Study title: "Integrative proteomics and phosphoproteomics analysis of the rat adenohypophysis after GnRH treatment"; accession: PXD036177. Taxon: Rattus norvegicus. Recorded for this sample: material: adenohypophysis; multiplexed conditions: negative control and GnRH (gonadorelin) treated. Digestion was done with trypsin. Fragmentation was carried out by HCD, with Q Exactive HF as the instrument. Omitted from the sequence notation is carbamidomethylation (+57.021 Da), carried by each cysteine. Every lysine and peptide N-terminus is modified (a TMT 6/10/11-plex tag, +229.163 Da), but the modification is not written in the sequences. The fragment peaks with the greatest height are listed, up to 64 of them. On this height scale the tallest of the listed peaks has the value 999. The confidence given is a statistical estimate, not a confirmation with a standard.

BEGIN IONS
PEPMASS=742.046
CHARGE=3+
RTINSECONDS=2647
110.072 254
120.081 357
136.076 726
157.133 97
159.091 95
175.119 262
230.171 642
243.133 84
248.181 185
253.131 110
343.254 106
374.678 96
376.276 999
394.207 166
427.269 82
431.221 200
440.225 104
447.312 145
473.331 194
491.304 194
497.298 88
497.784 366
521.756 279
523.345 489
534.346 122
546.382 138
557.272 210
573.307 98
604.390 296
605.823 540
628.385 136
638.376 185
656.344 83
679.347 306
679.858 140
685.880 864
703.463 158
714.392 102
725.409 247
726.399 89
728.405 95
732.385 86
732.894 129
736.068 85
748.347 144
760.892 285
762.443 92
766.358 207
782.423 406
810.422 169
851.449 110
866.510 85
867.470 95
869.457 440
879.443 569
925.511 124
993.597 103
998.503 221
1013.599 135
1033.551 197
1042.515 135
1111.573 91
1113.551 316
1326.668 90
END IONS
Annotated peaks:
ion	m/z
y1	376.276
immonium Y	136.076
tag ion	230.171
b7	879.443
y2	523.345
y6	869.457
y5	782.423
immonium F	120.081
b9	1113.551
y4	725.409
y7	998.503
b6	766.358
y3	638.376
b6-H2O	748.347
b8	1042.515
y6-H2O	851.449
y8	1111.573
Putative peptide: SAM(ox)GSSLYALESGSDFK, near certain
Intensity explained: 44%
Bonds covered: 11 of 16
Observed mass: 2223.116 Da
Order taken from the database: S1-S6